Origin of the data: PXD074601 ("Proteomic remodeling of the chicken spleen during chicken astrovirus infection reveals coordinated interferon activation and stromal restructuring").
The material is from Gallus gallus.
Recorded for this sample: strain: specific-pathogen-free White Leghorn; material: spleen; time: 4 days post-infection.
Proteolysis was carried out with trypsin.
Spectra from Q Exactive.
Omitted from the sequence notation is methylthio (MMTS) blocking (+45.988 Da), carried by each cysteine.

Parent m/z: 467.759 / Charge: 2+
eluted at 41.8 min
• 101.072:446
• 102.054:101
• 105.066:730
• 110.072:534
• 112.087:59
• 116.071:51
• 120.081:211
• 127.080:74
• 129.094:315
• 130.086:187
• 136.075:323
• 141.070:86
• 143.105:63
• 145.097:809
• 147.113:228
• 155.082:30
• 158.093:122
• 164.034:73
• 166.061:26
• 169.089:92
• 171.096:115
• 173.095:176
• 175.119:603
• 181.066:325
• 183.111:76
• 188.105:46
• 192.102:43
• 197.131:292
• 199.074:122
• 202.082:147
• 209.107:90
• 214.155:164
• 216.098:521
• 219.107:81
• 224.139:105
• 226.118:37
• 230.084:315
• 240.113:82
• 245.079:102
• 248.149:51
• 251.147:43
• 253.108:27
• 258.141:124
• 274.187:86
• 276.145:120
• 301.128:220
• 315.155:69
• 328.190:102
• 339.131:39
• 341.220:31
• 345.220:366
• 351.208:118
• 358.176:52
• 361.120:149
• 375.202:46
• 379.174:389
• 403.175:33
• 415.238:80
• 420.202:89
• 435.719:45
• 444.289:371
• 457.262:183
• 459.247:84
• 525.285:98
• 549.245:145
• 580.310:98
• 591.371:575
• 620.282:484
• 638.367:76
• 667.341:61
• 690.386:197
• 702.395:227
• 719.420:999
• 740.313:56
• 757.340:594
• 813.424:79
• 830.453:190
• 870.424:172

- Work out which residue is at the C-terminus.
  It is arginine (R).

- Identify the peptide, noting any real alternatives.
  SQQFVAVR 99%

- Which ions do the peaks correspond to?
  719.420 [y6], 175.119 [y1], 591.371 [y5], 216.098 [b2], 101.072 [imm. Q], 444.289 [y4], 345.220 [y3], 702.395 [y6-NH3], 120.081 [imm. F], 830.453 [y7-NH3], 158.093 [y1-NH3], 199.074 [b2-NH3], 274.187 [y2], 459.247 [p-NH3²⁺], 112.087 [imm. R-NH3], 375.202 [int(QFV)], 188.105 [a2]
Probably mixed in: TANDMIHAENMR/3 at m/z 468.21, with 420.202 [y3], 549.245 [y4], 620.282 [y5], 757.340 [y6], 870.424 [y7]